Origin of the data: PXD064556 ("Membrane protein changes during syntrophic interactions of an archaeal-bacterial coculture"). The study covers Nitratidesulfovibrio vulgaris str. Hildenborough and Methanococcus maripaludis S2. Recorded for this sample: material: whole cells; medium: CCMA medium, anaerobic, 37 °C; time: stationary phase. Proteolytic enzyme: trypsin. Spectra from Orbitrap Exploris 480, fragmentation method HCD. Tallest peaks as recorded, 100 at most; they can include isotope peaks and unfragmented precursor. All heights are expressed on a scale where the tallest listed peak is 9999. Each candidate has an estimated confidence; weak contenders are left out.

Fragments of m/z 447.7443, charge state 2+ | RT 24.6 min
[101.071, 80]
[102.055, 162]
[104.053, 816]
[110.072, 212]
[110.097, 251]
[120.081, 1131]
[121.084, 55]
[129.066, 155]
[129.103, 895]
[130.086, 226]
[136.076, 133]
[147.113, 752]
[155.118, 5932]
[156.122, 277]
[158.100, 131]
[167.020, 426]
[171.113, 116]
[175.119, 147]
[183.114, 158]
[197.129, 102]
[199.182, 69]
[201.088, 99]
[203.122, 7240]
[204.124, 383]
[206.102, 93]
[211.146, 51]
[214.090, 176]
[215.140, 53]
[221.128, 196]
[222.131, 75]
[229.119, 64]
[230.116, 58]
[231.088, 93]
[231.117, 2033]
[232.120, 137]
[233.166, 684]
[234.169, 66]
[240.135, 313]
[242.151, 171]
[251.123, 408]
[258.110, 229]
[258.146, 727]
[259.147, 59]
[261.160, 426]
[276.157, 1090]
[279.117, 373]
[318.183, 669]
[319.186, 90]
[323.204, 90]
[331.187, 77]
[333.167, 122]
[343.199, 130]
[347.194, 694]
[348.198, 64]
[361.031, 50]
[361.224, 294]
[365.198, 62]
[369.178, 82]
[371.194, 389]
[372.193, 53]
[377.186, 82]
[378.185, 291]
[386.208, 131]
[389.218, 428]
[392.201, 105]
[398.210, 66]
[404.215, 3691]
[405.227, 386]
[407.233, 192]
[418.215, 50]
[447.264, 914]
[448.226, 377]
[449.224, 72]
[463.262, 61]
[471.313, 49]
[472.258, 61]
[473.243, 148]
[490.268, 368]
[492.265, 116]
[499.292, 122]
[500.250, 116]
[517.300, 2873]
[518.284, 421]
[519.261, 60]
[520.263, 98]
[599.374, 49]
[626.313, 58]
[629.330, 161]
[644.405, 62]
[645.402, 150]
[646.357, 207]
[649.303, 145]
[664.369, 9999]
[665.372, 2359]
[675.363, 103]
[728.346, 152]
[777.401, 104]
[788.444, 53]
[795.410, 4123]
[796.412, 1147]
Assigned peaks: y1 147.113, y2 276.157, y3 347.194, y4 404.215, y5 517.300, y6 664.369, y7 795.410, y7^2 398.210, b2 231.117, b3 378.185, y1-H2O 129.103, y1-NH3 130.086, y2-H2O 258.146, y4-H2O 386.208, y5-H2O 499.292, y6-H2O 646.357, y7-H2O 777.401, a2 203.122, internal-GA-CO 101.071, internal-GA 129.066, internal-LG 171.113, internal-AE 201.088, internal-FL-CO 233.166, internal-LGA 242.151, internal-MF-CO 251.123, internal-GAE 258.110, internal-FL 261.160, internal-MF 279.117, internal-FLG 318.183, internal-LGAE 371.194, internal-FLGA 389.218, internal-MFL 392.201, internal-MFLG 449.224, imm(E) 102.055, imm(M) 104.053, imm(F) 120.081, imm(F) M+1 121.084, a2 M+1 204.124, b2 M+1 232.120, internal-FL-CO M+1 234.169, y2-H2O M+1 259.147, internal-FLG M+1 319.186, y3 M+1 348.198, internal-LGAE M+1 372.193, y6 M+1 665.372, y7 M+1 796.412
Leading candidate: VMFLGAEK
P(correct): 0.99
Monoisotopic mass: 893.4681 Da | Mass error: +6.7 ppm | Matched intensity: 76% | Protein match: AMP-binding enzyme family protein (DVU_3065, Q726P1) | Location: 153-160 | Organism: Nitratidesulfovibrio vulgaris | Observed mass: 893.474 Da